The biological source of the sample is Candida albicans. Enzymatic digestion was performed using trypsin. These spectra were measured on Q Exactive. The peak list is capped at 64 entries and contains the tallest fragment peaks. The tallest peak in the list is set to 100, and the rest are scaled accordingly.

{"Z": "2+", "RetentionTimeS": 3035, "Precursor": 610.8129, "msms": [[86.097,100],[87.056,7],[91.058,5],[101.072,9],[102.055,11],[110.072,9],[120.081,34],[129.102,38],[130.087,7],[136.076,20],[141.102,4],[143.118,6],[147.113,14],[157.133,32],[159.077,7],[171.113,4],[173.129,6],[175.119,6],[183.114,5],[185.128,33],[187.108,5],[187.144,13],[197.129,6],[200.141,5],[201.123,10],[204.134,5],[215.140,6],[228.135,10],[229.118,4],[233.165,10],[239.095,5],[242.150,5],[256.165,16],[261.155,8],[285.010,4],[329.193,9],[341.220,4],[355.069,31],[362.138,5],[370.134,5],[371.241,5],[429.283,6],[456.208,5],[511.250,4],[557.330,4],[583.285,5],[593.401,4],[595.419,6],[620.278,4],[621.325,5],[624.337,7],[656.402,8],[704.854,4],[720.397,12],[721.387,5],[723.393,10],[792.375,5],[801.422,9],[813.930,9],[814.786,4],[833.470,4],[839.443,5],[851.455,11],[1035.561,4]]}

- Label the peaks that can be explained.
  147.11 y1 +K; 621.33 y5; 720.40 y6 +V; 833.47 y7 +L; 159.08 b2 +TG; 129.10 y1-18; 130.09 y1-17; 557.33 y5-64; 370.13 b4-18; 362.14 internal-VDM[Oxidation]; 86.10 imm L/I; 87.06 imm N

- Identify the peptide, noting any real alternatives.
  #1 TGNDLVDM[Oxidation]VLK, almost certain

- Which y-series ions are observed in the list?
  y1, y5, y6 and y7.

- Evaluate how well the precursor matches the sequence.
  With a calculated m/z of 610.8132, the error comes to -0.5 ppm.

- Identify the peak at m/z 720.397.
  Assignment for m/z 720.397: y6, i.e. the last 6 residues (VDMVLK), charge 1+.

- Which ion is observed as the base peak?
  The peak at m/z 86.097 is assigned to imm L/I, which represents the immonium ion of leucine or isoleucine.